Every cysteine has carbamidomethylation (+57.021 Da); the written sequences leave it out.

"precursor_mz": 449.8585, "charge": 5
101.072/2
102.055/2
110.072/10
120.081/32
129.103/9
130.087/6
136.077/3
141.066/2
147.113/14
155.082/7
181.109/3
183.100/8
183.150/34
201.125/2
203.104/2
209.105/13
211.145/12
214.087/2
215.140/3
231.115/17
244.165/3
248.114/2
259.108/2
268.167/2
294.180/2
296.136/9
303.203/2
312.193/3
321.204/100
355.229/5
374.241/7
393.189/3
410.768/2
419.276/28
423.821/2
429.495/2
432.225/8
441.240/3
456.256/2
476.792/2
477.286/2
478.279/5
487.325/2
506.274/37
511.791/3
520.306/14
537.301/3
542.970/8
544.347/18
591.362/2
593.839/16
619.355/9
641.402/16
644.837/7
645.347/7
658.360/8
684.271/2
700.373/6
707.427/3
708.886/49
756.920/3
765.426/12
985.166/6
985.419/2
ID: HASPILPITEFSDIPRRAPK
Probability: 0.99
Molecular formula: C102H165N29O28
Calculated mass: 2244.2379 Da
Mass error: +8.1 ppm
Measured neutral mass: 2244.256 Da
Labelled peaks:
101.072/2 ?
102.055/2 immonium E
110.072/10 immonium H
120.081/32 immonium F
129.103/9 y1-H2O
130.087/6 y1-NH3
136.077/3 ?
141.066/2 ?
147.113/14 y1
155.082/7 ?
181.109/3 a2
183.100/8 ?
183.150/34 PI-CO internal
201.125/2 ?
203.104/2 ?
209.105/13 b2
211.145/12 PI internal
214.087/2 ?
215.140/3 IT internal
231.115/17 ?
244.165/3 y2
248.114/2 ?
259.108/2 ?
268.167/2 ?
294.180/2 PIT-H2O internal
296.136/9 b3
303.203/2 ?
312.193/3 PIT internal
321.204/100 ?
355.229/5 ?
374.241/7 ?
393.189/3 b4
410.768/2 y7-NH3^2+
419.276/28 y7^2+
423.821/2 ?
429.495/2 ?
432.225/8 ?
441.240/3 ?
456.256/2 ?
476.792/2 y8^2+
477.286/2 ?
478.279/5 a5
487.325/2 ?
506.274/37 b5
511.791/3 y9-NH3^2+
520.306/14 y9^2+
537.301/3 ?
542.970/8 y14^3+
544.347/18 ?
591.362/2 a6
593.839/16 y10^2+
619.355/9 b6
641.402/16 ?
644.837/7 ?
645.347/7 ?
658.360/8 y11^2+
684.271/2 ?
700.373/6 ?
707.427/3 y6-NH3
708.886/49 y12^2+
756.920/3 y13-NH3^2+
765.426/12 y13^2+
985.166/6 ?
985.419/2 ?

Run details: Species: Homo sapiens. Experimental condition: method: Q Exactive, LC-MS/MS. The proteins had been digested by trypsin. Ions fragmented via HCD.